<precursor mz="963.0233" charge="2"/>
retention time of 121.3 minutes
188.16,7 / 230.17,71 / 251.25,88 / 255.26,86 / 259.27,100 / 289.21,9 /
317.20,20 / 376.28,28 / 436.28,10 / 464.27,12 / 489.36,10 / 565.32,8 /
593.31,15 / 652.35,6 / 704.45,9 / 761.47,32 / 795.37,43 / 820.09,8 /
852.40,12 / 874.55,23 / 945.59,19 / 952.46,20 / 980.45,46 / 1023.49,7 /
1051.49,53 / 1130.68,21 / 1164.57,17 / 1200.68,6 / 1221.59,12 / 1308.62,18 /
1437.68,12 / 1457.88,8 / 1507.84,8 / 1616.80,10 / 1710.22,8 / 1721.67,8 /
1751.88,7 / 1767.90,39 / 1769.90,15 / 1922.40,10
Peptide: [+229.1629]-SFESDGQALGSQIK[+229.1629]
Assignment confidence: firm, 99%
Mods: a TMT 6/10/11-plex tag on the N-terminus and a TMT 6/10/11-plex tag on K14 | Chemical formula: C78[13C]8H139N19[15N]2O28 | Theoretical neutral mass: 1924.0308 Da | Share of listed intensity explained: 55% | Backbone bonds with an ion: 12 of 13 | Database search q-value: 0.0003 | Protein: Far upstream element-binding protein (MGAL_10B027877, A0A8B6FWW3) | Protein positions: 46-59 | Species: Mytilus galloprovincialis | Observed mass: 1924.032 Da | Residues whose order the peaks leave open: S4-D5
Identified fragments:
188.16,7 n/a / 230.17,71 cleaved tag / 251.25,88 n/a / 255.26,86 n/a / 259.27,100 n/a / 289.21,9 a_1 /
317.20,20 b_1 / 376.28,28 y_1 / 436.28,10 a_2 / 464.27,12 b_2 / 489.36,10 y_2 / 565.32,8 a_3 /
593.31,15 b_3 / 652.35,6 n/a / 704.45,9 y_4 / 761.47,32 y_5 / 795.37,43 b_5 / 820.09,8 n/a /
852.40,12 b_6 / 874.55,23 y_6 / 945.59,19 y_7 / 952.46,20 a_7 / 980.45,46 b_7 / 1023.49,7 a_8 /
1051.49,53 b_8 / 1130.68,21 y_9 / 1164.57,17 b_9 / 1200.68,6 n/a / 1221.59,12 b_10 / 1308.62,18 b_11 /
1437.68,12 n/a / 1457.88,8 n/a / 1507.84,8 n/a / 1616.80,10 n/a / 1710.22,8 n/a / 1721.67,8 n/a /
1751.88,7 n/a / 1767.90,39 n/a / 1769.90,15 n/a / 1922.40,10 n/a

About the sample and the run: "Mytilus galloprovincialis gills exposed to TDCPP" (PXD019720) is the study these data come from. The specimen is from Mytilus galloprovincialis. Mediterranean mussels were exposed for 7 and 28 days to seawater (control), an acetone solvent control, or 10 µg/L of the flame retardant TDCPP, and their gill proteomes were compared. Gill protein pools from the six treatments were labelled with TMT 6-plex, with one pool per treatment in each of three multiplexed experiments. Each experiment was split into eight high-pH reversed-phase fractions. Recorded for this sample: run type: fraction series; material: gills; mixed conditions: control, solvent control (acetone) and TDCPP 10 µg/L at 7 and 28 days; extract: high pH reversed-phase peptide fraction; fraction: fraction 4. Enzyme used for proteolysis: trypsin. The spectra were recorded on LTQ Orbitrap Elite.